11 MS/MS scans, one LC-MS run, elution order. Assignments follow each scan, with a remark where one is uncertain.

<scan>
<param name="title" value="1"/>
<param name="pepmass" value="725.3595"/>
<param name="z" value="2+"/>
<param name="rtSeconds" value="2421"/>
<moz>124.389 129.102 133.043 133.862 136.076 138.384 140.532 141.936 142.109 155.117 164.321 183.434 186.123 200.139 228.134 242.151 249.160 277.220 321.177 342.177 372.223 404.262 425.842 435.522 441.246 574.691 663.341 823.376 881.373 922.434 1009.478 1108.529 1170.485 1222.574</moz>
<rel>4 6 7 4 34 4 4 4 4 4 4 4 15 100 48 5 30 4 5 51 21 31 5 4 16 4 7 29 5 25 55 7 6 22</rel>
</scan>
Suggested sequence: [Carbamidomethyl]-GLNVSVC[Carbamidomethyl]SGDTRK [medium]
Identified fragments:
404.262  y3
663.341  y6
823.376  y7
922.434  y8
1009.478  y9
1108.529  y10
1222.574  y11
228.134  b2
342.177  b3
441.246  b4
129.102  y1-H2O
200.139  a2
133.043  imm(C(cam))

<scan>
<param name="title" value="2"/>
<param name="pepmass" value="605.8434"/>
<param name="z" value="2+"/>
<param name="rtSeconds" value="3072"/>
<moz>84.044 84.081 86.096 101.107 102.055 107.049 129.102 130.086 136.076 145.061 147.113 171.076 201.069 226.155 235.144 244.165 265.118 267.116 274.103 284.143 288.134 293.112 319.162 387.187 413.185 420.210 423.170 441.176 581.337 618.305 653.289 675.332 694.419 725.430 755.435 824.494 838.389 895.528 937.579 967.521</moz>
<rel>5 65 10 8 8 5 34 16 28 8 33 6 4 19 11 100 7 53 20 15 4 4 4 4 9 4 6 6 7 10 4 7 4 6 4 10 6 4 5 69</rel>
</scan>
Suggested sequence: SGEIVLRPDPK [high]
Identified fragments:
147.113  y1
244.165  y2
725.430  y6
824.494  y7
937.579  y8
145.061  b2
274.103  b3
387.187  b4
755.435  b7
967.521  b9
129.102  y1-H2O
130.086  y1-NH3
226.155  y2-H2O
84.044  imm(E-H2O)
84.081  imm(K-NH3)
86.096  imm(L/I)
101.107  imm(K)
102.055  imm(E)

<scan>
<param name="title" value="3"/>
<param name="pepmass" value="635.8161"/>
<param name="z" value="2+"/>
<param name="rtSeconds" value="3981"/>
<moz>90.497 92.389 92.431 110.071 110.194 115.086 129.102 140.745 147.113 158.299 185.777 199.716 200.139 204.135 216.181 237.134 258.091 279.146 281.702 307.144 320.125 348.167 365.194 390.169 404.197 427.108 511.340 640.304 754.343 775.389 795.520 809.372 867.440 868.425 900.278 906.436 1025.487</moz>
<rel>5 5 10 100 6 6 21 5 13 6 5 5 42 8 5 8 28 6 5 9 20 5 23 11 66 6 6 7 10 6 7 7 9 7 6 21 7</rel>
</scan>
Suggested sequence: GIH[Carbamidomethyl]PEYIPC[Carbamidomethyl]K [very low] or [Carbamidomethyl]-GIHPEYIPC[Carbamidomethyl]K [very low]
Identified fragments (first sequence):
147.113  y1
307.144  y2
404.197  y3
906.436  y7
365.194  b3
754.343  b6
867.440  b7
129.102  y1-H2O
258.091  internal PC[Carbamidomethyl]
390.169  internal PEY
110.071  imm(H)

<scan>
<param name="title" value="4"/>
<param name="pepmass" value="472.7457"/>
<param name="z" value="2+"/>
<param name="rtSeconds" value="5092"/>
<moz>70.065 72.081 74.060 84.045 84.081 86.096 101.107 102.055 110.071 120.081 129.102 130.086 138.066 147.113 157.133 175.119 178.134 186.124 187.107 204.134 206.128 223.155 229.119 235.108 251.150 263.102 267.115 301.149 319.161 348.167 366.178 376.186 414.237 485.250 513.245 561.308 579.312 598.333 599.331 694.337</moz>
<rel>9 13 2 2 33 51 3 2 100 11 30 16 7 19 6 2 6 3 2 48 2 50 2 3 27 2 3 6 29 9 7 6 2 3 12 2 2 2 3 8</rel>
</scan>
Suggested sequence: HIDFIN[Deamidated]GK [high]
Identified fragments:
147.113  y1
204.134  y2
319.161  y3
579.312  y5
694.337  y6
251.150  b2
366.178  b3
513.245  b4
129.102  y1-H2O
130.086  y1-NH3
186.124  y2-H2O
187.107  y2-NH3
301.149  y3-H2O
414.237  y4-H2O
348.167  b3-H2O
223.155  a2
485.250  a4
229.119  internal ID
235.108  internal DF-CO
263.102  internal DF
376.186  internal IDF
84.081  imm(K-NH3)
86.096  imm(L/I)
101.107  imm(K)
110.071  imm(H)
120.081  imm(F)

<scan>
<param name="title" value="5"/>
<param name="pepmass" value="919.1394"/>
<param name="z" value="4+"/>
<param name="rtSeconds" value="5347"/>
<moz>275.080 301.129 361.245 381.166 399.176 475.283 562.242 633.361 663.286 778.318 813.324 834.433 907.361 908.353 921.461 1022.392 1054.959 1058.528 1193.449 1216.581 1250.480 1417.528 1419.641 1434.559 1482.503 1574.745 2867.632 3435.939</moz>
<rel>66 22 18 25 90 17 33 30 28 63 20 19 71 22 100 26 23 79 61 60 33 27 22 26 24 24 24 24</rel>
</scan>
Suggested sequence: NFHYTDENGNGTTINC[Carbamidomethyl]GGSTNSDGTHSSNGTNTLK isolated at M+1 [low] or DFHYTDENGNGTTINC[Carbamidomethyl]GGSTNSN[Deamidated]GTHSSNGTNTLK [very low]
Identified fragments (first sequence):
361.245  y3
475.283  y4
633.361  y6
834.433  y8
921.461  y9
1058.528  y10
1216.581  y12
1054.959  y21++
399.176  b3
562.242  b4
663.286  b5
778.318  b6
907.361  b7
381.166  b3-H2O
1434.559  b13-NH3
275.080  internal NC[Carbamidomethyl]
301.129  internal HY

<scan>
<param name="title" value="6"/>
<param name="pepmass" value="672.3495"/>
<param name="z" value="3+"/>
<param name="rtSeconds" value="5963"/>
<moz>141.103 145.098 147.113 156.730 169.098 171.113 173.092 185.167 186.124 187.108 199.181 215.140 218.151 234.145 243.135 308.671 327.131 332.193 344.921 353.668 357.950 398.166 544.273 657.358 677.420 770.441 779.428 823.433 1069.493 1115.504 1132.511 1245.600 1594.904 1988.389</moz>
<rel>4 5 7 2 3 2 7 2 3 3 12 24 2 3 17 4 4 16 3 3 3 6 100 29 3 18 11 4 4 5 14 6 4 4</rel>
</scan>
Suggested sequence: LEEENK[Carbamidomethyl]TSSGIIIPDNAK [very low] or LEE[Carbamidomethyl]ENKTSSGIIIPDNAK [very low] or LEEE[Carbamidomethyl]NKTSSGIIIPDNAK [very low] or [Carbamidomethyl]-LEEENKTSSGIIIPDNAK [very low]
Identified fragments (first sequence):
147.113  y1
218.151  y2
332.193  y3
544.273  y5
657.358  y6
770.441  y7
243.135  b2
1132.511  b10
1245.600  b11
215.140  a2
171.113  internal GI
327.131  internal PDN
398.166  internal PDNA

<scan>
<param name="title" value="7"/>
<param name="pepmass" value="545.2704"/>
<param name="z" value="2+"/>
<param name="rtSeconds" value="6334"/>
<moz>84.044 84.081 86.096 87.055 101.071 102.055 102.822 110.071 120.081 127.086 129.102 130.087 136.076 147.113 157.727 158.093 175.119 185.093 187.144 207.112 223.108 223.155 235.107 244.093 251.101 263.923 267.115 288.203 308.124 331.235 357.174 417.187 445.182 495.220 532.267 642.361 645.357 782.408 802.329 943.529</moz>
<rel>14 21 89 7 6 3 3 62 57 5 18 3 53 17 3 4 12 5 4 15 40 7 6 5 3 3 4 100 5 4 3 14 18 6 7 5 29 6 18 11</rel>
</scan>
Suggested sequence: SGYHIEDLR [high]
Identified fragments:
175.119  y1
288.203  y2
532.267  y4
645.357  y5
782.408  y6
308.124  b3
445.182  b4
802.329  b7
158.093  y1-NH3
417.187  a4
495.220  internal HIED
84.044  imm(E-H2O)
86.096  imm(L/I)
102.055  imm(E)
110.071  imm(H)
136.076  imm(Y)

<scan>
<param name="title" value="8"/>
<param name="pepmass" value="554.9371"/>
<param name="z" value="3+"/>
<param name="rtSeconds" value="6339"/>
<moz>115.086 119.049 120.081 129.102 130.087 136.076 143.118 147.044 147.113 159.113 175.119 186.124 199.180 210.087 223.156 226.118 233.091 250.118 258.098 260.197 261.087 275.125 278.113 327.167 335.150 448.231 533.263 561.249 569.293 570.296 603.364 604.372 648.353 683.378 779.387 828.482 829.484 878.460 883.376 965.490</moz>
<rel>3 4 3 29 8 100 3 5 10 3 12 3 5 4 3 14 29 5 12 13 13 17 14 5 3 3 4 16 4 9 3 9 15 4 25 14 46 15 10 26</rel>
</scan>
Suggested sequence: HHTNAHSVMSLLC[Carbamidomethyl]R [high]
Identified fragments:
175.119  y1
335.150  y2
448.231  y3
648.353  y5
779.387  y6
878.460  y7
965.490  y8
275.125  b2
561.249  b5

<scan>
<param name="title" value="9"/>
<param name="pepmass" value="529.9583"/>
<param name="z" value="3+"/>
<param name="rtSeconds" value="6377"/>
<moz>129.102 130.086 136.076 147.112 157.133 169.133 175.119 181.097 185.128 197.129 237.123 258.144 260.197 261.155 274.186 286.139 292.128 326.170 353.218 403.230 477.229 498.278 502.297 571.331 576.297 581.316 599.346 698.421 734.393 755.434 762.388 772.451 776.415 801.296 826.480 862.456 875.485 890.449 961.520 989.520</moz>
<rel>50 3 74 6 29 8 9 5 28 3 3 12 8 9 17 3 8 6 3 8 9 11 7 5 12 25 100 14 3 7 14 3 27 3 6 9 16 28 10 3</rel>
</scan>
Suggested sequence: [Carbamidomethyl]-RVGGATYQVPVEVR [low]
Identified fragments:
175.119  y1
274.186  y2
403.230  y3
502.297  y4
599.346  y5
698.421  y6
826.480  y7
581.316  y10++
498.278  b5
762.388  b7
890.449  b8
989.520  b9
734.393  a7
862.456  a8
961.520  a9
169.133  internal VP-CO
197.129  internal VP
292.128  internal YQ
326.170  internal PVE
136.076  imm(Y)

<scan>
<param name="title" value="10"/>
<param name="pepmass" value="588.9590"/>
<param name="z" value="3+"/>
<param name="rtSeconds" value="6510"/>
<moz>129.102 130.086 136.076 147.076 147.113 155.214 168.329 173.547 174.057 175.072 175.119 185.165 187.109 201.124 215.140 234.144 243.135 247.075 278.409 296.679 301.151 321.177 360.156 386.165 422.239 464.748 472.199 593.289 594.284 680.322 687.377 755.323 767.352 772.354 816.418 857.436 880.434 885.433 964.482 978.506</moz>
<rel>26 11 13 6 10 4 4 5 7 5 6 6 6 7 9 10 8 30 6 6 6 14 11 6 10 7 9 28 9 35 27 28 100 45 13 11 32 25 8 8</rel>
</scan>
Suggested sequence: [Carbamidomethyl]-DKLDENLLSSGSQSSK [low] or DK[Carbamidomethyl]LDENLLSSGSQSSK [very low]
Identified fragments (first sequence):
147.113  y1
234.144  y2
321.177  y3
593.289  y6
680.322  y7
767.352  y8
880.434  y9
301.151  b2
772.354  b6
885.433  b7
129.102  y1-H2O
130.086  y1-NH3
755.323  b6-NH3
857.436  a7
147.076  internal SS-CO
175.072  internal SS
201.124  internal LS

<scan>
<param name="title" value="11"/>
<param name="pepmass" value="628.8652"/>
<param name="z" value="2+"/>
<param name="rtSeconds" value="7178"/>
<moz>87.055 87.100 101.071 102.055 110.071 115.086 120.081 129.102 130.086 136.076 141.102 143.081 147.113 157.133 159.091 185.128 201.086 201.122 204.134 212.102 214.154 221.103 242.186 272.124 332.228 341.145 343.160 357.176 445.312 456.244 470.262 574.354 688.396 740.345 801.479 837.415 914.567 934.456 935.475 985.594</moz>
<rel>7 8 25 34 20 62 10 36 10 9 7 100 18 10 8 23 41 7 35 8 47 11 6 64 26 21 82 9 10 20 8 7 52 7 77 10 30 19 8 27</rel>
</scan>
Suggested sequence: AAEAIINELK[Carbamidomethyl]K [medium]
Identified fragments:
147.113  y1
332.228  y2
445.312  y3
574.354  y4
688.396  y5
801.479  y6
914.567  y7
985.594  y8
143.081  b2
272.124  b3
343.160  b4
456.244  b5
129.102  y1-H2O
130.086  y1-NH3
115.086  a2
157.133  internal AI-CO
185.128  internal AI
201.086  internal AE
357.176  internal INE
470.262  internal IINE
87.055  imm(N)
102.055  imm(E)

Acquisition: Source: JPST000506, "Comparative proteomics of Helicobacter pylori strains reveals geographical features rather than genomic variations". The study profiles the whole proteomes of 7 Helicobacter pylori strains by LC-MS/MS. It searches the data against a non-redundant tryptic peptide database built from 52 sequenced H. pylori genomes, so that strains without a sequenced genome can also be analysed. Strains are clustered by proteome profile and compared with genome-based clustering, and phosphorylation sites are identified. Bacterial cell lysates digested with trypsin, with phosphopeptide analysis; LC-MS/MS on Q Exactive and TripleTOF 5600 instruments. The sample: organism: Helicobacter pylori. For digestion, trypsin was used.